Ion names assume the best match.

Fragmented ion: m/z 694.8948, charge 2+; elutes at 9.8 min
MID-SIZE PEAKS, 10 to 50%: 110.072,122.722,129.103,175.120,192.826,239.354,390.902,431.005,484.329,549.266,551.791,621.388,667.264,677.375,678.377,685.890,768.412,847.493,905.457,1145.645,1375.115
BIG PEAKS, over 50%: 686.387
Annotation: 175.120 (y1+) | 484.329 (y4+) | 621.388 (y5+) | 847.493 (y7+) | 1145.645 (y10+) | 768.412 (b7+) | 905.457 (b8+) | 685.890 (precursor-H2O++) | 686.387 (precursor-NH3++) | 110.072 (immonium H)
Peptide: SRALNPEHPVLR
P(correct): 90%
Modified residues: none
Theoretical neutral mass: 1387.7684 Da
Precursor error: +4.8 ppm
Bonds covered: 5 of 11
Protein: Pyruvate:ferredoxin oxidoreductase (DEACI_1060, A0A8S0XVN2)
Protein positions: 205-216
Taxon: Acididesulfobacillus acetoxydans
Measured neutral mass: 1387.775 Da
Order not fixed by the main ion series: S1-R2, A3-N5, P6-E7, P9-L11

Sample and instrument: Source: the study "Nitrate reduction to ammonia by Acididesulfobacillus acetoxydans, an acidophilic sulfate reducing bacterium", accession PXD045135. This sample is of Acididesulfobacillus acetoxydans origin. Cells sonicated, proteins reduced, alkylated, captured by protein aggregation capture, trypsin digested, C8 cleanup; nanoLC EASY-nLC1000 C18 50 min gradient, Orbitrap Exploris 480 DDA, MaxQuant LFQ. The sample: strain: DSM 29876; material: cells; medium: anoxic basal medium with glycerol and yeast extract; time: mid-exponential phase; treatment: sulfate as electron acceptor (20 mM sulfate). Proteins were digested with trypsin. MS instrument: Orbitrap Exploris 480 | fragmentation: HCD.